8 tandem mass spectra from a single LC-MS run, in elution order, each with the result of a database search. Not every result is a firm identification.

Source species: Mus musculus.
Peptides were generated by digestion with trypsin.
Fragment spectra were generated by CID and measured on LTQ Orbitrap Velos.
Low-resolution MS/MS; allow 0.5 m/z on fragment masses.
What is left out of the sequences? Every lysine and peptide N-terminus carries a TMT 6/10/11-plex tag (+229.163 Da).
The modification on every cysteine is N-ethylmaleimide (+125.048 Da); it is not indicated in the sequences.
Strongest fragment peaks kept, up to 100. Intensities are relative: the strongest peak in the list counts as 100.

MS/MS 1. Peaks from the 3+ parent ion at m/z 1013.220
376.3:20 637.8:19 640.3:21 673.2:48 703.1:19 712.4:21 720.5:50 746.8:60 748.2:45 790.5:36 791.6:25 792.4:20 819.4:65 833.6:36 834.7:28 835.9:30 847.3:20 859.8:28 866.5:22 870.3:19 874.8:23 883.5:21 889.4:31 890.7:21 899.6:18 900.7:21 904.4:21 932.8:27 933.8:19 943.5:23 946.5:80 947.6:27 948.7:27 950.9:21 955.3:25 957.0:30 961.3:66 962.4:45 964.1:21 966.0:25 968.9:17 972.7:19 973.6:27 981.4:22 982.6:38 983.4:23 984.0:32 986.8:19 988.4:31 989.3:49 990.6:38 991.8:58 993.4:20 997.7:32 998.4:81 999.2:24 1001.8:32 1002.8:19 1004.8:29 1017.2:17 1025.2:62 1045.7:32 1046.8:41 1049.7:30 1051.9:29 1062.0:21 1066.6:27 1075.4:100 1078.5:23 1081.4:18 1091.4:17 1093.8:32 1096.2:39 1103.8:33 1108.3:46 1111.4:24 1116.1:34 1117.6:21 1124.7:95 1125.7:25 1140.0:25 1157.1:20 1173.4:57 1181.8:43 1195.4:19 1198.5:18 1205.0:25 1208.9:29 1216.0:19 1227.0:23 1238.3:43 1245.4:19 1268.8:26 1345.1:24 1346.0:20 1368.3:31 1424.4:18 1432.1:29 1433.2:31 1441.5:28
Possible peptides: {"EKPLALYAFSNNNQ(deam)VVNQMLER": "very low", "EKPLALYAFSNN(deam)NQVVNQMLER": "very low", "EKPLALYAFSN(deam)NNQVVNQMLER": "very low", "EKPLALYAFSNNN(deam)QVVNQMLER": "very low"}
The site of the modification is ambiguous.
Identified fragments, taking the likeliest candidate: 790.5 y6; 889.4 y7; 988.4 y8; 1117.6 y9; 997.7 b5; 746.8 b9++; 961.3 b13++; 1075.4 b15++; 1124.7 b16++; 1181.8 b17++; 1432.1 b21++; 673.2 y11++ or b8++; 847.3 y14++ or b11++

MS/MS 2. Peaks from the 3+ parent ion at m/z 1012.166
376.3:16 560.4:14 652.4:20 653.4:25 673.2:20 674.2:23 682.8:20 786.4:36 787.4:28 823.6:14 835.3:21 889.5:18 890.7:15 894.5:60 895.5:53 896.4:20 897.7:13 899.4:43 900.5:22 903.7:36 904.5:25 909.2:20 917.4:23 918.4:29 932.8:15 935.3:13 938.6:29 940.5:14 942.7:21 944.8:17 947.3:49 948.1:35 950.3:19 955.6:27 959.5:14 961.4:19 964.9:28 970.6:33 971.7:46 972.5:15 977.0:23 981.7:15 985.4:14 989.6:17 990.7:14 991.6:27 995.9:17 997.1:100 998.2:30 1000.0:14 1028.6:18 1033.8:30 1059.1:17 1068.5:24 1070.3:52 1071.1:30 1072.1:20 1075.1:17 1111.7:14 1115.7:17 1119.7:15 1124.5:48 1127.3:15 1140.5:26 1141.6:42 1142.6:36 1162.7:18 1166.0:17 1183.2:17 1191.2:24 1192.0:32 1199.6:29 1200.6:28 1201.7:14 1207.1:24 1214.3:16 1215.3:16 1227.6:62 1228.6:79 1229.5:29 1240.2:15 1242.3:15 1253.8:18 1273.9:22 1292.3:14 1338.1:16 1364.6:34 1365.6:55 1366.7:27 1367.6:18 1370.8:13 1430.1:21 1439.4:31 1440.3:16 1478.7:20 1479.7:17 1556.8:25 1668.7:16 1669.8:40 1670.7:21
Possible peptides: {"EN(deam)SLILAGGDCQLHSMDLETGAFTR isolated at M+1": "very low", "ENSLILAGGDCQ(deam)LHSMDLETGAFTR isolated at M+1": "very low", "ENSLILAGGDCQLHSMDLETGAFTR isolated at M+2": "very low"}
Either deamidation, or the instrument picked a heavier isotope.
Protein: THO complex subunit 6 homolog (Thoc6, Q5U4D9)
Protein's organism: Mus musculus
Identified fragments, taking the likeliest candidate: 652.4 y6; 894.5 y8; 1140.5 y10; 1227.6 y11; 1364.6 y12; 917.4 y15++; 1124.5 y20++; 1338.1 y24++; 971.7 b7; 1028.6 b8; 1556.8 b12; 1669.8 b13; 903.7 b14++; 947.3 b15++; 1070.3 b17++; 1127.3 b18++; 1192.0 b19++; 1242.3 b20++; 1430.1 b24++; 938.6 b15-H2O++; 1370.8 b23-H2O++; 972.5 b7 13C; 1670.7 b13 13C

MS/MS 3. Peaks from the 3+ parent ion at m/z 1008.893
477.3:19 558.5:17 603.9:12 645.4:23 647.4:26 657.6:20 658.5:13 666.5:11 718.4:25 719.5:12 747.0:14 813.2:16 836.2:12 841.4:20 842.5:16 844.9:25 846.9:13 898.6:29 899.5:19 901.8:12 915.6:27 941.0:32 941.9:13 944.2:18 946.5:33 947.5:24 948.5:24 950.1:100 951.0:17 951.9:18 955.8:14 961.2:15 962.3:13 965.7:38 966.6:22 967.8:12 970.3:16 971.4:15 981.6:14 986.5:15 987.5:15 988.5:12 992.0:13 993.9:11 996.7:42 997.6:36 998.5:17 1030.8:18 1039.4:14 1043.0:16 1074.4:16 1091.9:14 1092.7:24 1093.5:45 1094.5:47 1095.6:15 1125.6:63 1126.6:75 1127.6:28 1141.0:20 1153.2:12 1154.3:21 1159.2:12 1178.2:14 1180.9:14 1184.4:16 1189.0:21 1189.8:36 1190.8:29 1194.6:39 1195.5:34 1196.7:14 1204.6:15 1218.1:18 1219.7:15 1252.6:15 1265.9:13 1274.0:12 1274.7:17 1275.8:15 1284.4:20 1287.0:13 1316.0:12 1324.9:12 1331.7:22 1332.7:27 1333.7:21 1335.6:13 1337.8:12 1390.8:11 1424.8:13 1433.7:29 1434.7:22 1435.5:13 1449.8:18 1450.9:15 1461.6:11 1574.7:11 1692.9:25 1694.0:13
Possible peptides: {"NLTSPVGVQPILN(deam)EHTFCAGLTK isolated at M+1": "moderate", "NLTSPVGVQPILNEHTFCAGLTK isolated at M+2": "very low"}
Either deamidation, or the instrument picked a heavier isotope.
Protein: Haptoglobin (Hp, Q61646)
Protein's organism: Mus musculus
Identified fragments, taking the likeliest candidate: 477.3 y2; 647.4 y4; 718.4 y5; 946.5 y6; 1093.5 y7; 1194.6 y8; 1331.7 y9; 844.9 y12++; 950.1 y14++; 1189.8 y19++; 1284.4 y21++; 645.4 b4; 841.4 b6; 898.6 b7; 1125.6 b9; 1335.6 b11; 1692.9 b14; 846.9 b14++; 915.6 b15++; 965.7 b16++; 1189.0 b19++; 1218.1 b20++; 1324.9 b22++; 941.0 y14-H2O++; 1204.6 b10-H2O; 719.5 y5 13C; 899.5 b7 13C; 947.5 y6 13C; 1195.5 y8 13C; 1694.0 b14 13C

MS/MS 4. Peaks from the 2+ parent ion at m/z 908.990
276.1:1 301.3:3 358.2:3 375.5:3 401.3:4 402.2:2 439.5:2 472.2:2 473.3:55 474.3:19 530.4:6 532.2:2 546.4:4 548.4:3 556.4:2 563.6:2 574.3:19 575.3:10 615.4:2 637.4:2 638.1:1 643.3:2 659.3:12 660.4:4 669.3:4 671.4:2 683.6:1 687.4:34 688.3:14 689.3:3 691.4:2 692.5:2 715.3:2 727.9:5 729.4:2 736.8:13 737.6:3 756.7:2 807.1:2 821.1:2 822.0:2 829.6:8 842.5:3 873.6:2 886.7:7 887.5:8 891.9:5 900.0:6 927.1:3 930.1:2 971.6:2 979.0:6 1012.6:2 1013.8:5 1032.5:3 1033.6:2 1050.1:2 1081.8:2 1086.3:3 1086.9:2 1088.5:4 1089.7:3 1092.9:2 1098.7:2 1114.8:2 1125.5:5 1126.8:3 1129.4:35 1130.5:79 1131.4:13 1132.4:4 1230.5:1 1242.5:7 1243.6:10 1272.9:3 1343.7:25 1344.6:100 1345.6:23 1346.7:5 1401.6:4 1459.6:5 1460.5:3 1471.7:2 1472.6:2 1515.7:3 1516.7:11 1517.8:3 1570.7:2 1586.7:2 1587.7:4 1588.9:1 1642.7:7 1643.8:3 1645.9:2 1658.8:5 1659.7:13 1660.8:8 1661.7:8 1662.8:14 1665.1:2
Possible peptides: {"AGDTIPCIFQAVAR isolated at M+1": "high", "AGDTIPCIFQ(deam)AVAR": "very low"}
Either deamidation, or the instrument picked a heavier isotope.
Modified residues: only the fixed ones
Matched intensity: 33%
Bond coverage: 9 of 13
Protein: Long-chain fatty acid transport protein 1 (Slc27a1, Q60714)
Protein's organism: Mus musculus
Residues the ladder does not order: C7-I8, F9-A11, A13-R14
Identified fragments, taking the likeliest candidate: 691.4 y6; 1032.5 y8; 1129.4 y9; 1242.5 y10; 1343.7 y11; 1515.7 y13; 301.3 b1; 358.2 b2; 473.3 b3; 574.3 b4; 687.4 b5; 1125.5 b8; 1471.7 b11; 1570.7 b12; 669.3 b5-H2O; 546.4 a4; 659.3 a5; 474.3 b3 13C; 688.3 b5 13C; 1033.6 y8 13C; 1472.6 b11 13C

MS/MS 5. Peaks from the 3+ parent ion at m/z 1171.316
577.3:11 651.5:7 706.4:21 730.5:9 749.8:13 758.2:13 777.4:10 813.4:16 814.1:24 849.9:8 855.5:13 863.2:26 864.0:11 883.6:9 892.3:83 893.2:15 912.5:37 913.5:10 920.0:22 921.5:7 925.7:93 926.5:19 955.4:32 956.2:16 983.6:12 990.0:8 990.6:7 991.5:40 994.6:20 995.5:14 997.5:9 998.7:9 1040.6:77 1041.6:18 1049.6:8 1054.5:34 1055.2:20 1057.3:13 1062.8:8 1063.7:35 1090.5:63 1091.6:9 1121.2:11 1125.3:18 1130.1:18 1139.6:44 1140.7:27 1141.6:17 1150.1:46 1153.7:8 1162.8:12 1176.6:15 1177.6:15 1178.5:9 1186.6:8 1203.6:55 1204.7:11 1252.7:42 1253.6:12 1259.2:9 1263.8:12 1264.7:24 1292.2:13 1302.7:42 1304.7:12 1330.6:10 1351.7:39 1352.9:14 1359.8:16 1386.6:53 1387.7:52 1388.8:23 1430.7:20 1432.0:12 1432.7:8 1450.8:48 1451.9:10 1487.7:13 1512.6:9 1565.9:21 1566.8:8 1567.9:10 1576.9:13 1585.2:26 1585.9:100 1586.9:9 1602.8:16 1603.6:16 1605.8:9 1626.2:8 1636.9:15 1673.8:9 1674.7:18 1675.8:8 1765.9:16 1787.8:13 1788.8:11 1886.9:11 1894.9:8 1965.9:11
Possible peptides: {"LPPLPSLTSQPHQVLASEPIPFSDLQQVSR isolated at M+1": "moderate", "LPPLPSLTSQPHQ(deam)VLASEPIPFSDLQQVSR": "very low"}
Either deamidation, or the instrument picked a heavier isotope.
Identified fragments, taking the likeliest candidate: 730.5 y6; 1176.6 y10; 1386.6 y12; 1602.8 y14; 1673.8 y15; 1487.7 y27++; 1585.2 y29++; 1263.8 b10; 1626.2 b13; 813.4 b13++; 863.2 b14++; 920.0 b15++; 955.4 b16++; 998.7 b17++ or y18-H2O++; 1387.7 y12 13C

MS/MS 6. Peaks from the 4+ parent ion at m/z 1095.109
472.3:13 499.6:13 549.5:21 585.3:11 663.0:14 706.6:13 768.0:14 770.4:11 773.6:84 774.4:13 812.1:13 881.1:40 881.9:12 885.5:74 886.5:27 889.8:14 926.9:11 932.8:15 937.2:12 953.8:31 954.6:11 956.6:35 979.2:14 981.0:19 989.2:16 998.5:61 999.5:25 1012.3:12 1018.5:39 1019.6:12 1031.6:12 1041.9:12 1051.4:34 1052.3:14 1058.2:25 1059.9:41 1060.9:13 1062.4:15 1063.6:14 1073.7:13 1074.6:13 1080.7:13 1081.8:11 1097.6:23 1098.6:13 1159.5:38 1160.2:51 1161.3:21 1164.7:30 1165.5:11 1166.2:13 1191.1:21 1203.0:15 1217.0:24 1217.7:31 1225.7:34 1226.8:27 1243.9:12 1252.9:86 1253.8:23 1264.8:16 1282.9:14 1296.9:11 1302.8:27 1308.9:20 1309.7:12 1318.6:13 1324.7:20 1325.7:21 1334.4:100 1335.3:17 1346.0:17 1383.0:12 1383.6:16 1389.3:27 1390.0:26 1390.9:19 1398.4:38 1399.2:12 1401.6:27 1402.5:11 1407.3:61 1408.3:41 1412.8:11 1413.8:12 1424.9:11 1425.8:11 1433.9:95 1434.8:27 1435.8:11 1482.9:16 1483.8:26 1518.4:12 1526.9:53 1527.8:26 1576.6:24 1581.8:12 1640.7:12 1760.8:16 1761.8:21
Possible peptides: {"LEIGQDLVQVSVAQYADTVKPEFYLNSYTNKR isolated at M+1": "very high"}
Modified residues: only the fixed ones
Matched intensity: 44%
Bond coverage: 15 of 31
Protein: Collagen alpha-3(VI) chain (Col6a3, E9PWQ3)
Protein's organism: Mus musculus
Residues the ladder does not order: L1-E2, G4-Q5, S11-V12, D17-V19, P21-R32
Identified fragments: 1760.8 y12; 881.1 y12++; 1059.9 y13++; 812.1 y16+++; 1252.9 y17++; 1334.4 y18++; 1398.4 y19++; 932.8 y19+++; 1433.9 y20++; 956.6 y20+++; 1526.9 y22++; 1018.5 y22+++; 1051.4 y23+++; 1640.7 y24++; 1164.7 y26+++; 472.3 b2; 585.3 b3; 770.4 b5; 885.5 b6; 998.5 b7; 1097.6 b8; 1225.7 b9; 1324.7 b10; 1581.8 b13; 1308.9 b20++; 1080.7 b18++ or b8-NH3; 886.5 b6 13C; 999.5 b7 13C; 1098.6 b8 13C; 1226.8 b9 13C; 1761.8 y12 13C

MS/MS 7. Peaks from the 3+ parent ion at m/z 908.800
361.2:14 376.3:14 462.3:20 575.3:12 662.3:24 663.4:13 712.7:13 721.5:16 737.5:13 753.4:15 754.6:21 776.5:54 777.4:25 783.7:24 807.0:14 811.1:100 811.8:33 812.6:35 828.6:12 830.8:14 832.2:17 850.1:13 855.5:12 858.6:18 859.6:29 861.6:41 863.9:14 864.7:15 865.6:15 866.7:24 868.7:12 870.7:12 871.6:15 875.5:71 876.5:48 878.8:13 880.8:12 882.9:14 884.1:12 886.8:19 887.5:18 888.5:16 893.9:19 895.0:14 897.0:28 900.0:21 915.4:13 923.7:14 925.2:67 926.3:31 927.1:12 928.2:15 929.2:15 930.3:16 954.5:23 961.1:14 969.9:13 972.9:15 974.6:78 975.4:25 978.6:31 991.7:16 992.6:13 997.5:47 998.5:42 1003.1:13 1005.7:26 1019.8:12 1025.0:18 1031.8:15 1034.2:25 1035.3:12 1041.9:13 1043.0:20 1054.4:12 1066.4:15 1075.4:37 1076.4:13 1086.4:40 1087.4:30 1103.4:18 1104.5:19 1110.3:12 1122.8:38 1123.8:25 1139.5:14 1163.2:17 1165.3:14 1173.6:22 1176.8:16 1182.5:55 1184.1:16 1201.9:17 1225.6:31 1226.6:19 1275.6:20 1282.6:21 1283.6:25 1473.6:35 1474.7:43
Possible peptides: {"NGLACLACGPQLEVVNSLTGER isolated at M+1": "low", "NGLACLACGPQLEVVN(deam)SLTGER": "very low", "N(deam)GLACLACGPQLEVVNSLTGER": "very low"}
Either deamidation, or the instrument picked a heavier isotope.
Protein: Protein ELYS (Ahctf1, Q8CJF7)
Protein's organism: Mus musculus
Identified fragments, taking the likeliest candidate: 361.2 y3; 462.3 y4; 575.3 y5; 662.3 y6; 776.5 y7; 875.5 y8; 1103.4 y10; 721.5 y13++; 863.9 y15++; 997.5 b7; 1225.6 b8; 1282.6 b9; 754.6 b11++; 811.1 b12++; 925.2 b14++; 1031.8 b16++; 1075.4 b17++; 1182.5 b19++; 1122.8 b18-H2O++; 974.6 y9 or b15++; 663.4 y6 13C; 777.4 y7 13C; 876.5 y8 13C; 1226.6 b8 13C

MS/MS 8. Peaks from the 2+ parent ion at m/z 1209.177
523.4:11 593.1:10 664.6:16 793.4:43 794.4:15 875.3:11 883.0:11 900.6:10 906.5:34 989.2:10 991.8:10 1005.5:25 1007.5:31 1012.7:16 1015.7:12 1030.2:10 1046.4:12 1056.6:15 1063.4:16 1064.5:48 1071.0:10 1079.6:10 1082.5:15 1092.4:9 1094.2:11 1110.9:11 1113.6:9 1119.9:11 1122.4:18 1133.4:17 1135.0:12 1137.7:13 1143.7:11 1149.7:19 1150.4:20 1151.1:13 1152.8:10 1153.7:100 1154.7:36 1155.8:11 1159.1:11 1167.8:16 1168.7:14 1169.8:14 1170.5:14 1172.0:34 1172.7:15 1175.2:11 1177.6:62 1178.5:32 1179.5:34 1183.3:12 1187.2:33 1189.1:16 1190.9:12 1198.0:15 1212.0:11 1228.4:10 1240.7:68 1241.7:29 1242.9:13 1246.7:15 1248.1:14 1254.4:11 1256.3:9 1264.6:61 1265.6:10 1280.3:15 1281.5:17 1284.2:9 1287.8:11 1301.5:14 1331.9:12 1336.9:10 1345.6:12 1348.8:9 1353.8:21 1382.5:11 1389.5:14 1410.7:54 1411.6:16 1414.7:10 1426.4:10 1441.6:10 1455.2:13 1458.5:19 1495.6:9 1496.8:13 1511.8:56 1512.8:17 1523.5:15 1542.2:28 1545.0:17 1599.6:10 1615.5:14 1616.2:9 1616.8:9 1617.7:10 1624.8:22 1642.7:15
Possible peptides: {"N(deam)TFAEITGLSPGVTYLFK": "high"}
Modified residues: deamidation on N1
Matched intensity: 44%
Bond coverage: 9 of 17
Protein: Fibronectin (Fn1, P11276)
Protein's organism: Mus musculus
Residues the ladder does not order: N1-E5, G12-V13, T14-L16, F17-K18
Identified fragments: 523.4 y2; 900.6 y5; 1056.6 y7; 1153.7 y8; 1240.7 y9; 1353.8 y10; 1410.7 y11; 1511.8 y12; 1624.8 y13; 793.4 b5; 906.5 b6; 1007.5 b7; 1064.5 b8; 1177.6 b9; 1264.6 b10; 1046.4 b8-H2O; 1246.7 b10-H2O; 794.4 b5 13C; 1154.7 y8 13C; 1178.5 b9 13C; 1241.7 y9 13C; 1265.6 b10 13C; 1411.6 y11 13C; 1512.8 y12 13C